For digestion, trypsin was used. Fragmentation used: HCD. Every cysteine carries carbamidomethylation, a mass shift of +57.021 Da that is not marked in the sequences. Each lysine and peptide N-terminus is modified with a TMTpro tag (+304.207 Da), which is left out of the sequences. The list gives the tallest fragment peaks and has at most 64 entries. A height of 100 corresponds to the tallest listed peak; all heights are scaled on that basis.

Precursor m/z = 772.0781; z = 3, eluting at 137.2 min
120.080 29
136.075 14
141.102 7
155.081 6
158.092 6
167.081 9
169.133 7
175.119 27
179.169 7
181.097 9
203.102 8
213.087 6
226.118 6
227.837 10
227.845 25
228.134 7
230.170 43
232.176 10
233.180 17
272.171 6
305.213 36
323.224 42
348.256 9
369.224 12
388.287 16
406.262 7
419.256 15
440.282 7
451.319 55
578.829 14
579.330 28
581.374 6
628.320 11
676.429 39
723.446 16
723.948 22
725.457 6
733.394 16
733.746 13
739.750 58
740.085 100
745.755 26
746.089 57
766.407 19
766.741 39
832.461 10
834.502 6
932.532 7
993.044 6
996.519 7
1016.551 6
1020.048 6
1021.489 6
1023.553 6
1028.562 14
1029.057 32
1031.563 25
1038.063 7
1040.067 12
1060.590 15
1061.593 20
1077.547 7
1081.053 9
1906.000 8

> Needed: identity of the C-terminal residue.
The residue is lysine (K).

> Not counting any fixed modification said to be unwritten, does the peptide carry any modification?
Affirmative: phosphorylation on S8.

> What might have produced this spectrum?
1) NWGAVVRS(ph)PEGTPQK (confident)

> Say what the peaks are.
m/z 451.319: y1
m/z 676.429: y3
m/z 834.502: y5
m/z 1060.590: y7
m/z 419.256: b1
m/z 733.394: b4
m/z 832.461: b5
m/z 578.829: b8-H3PO4^2
m/z 766.407: precursor-NH3^3
m/z 305.213: whole tag
m/z 766.741: precursor-NH3^3 13C